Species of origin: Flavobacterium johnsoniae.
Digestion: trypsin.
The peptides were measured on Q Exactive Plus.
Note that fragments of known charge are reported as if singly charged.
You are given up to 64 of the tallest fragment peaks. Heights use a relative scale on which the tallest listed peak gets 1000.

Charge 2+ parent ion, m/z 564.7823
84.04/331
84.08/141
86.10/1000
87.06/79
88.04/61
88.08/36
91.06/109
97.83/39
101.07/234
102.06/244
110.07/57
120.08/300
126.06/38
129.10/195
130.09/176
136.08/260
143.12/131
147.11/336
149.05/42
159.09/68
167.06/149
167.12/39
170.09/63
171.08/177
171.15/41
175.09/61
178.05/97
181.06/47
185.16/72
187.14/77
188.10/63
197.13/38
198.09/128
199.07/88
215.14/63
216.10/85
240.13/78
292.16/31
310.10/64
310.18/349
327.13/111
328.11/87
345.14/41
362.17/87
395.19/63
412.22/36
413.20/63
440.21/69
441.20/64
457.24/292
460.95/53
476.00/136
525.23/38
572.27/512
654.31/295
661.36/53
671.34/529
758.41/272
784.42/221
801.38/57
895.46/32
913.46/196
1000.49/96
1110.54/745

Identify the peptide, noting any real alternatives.
QSEIVDFYK
Chance of being right: 99%

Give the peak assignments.
147.11: y1, 310.18: y2, 457.24: y3, 572.27: y4, 671.34: y5, 784.42: y6, 913.46: y7, 1000.49: y8, 216.10: b2, 345.14: b3, 129.10: y1-H2O, 130.09: y1-NH3, 292.16: y2-H2O, 895.46: y7-H2O, 198.09: b2-H2O, 199.07: b2-NH3, 327.13: b3-H2O, 328.11: b3-NH3, 440.21: b4-H2O, 441.20: b4-NH3, 654.31: b6-H2O, 801.38: b7-H2O, 101.07: a1, 188.10: a2, 362.17: internal-VDF, 525.23: internal-VDFY, 84.04: imm. E-H2O, 84.08: imm. K-NH3, 86.10: imm. L/I, 88.04: imm. D, 102.06: imm. E, 120.08: imm. F, 136.08: imm. Y

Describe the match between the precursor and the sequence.
Taking 564.7822 as the calculated m/z, the error equals +0.1 ppm.

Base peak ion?
What appears at m/z 86.10 is imm. L/I, namely the immonium ion of leucine or isoleucine.

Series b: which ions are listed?
b2 and b3.